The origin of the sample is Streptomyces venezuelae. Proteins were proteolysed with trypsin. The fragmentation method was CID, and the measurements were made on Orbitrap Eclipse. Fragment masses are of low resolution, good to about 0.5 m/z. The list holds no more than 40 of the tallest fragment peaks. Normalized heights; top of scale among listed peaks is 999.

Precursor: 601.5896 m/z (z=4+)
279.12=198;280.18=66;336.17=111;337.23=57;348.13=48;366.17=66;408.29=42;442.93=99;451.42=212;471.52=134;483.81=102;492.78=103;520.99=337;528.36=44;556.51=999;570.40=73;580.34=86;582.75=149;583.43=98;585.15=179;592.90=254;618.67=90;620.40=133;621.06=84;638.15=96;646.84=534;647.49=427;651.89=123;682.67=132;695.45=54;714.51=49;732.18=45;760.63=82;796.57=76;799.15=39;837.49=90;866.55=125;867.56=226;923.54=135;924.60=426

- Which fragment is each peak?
  348.13 → y3 2+
442.93 → b7 2+
451.42 → y1
471.52 → b8 2+
520.99 → b9 2+
556.51 → b10 2+
580.34 → y2
582.75 → y8 2+
585.15 → b11 2+
618.67 → y9 2+
620.40 → b12 2+
646.84 → y10 2+
682.67 → y11 2+
695.45 → y3
714.51 → b5
760.63 → y13 2+
866.55 → b7-H2O
923.54 → y5

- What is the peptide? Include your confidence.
  1) (+304.21)-GAPIAGIGVAGAPSGDLDEK(+304.21) (99%)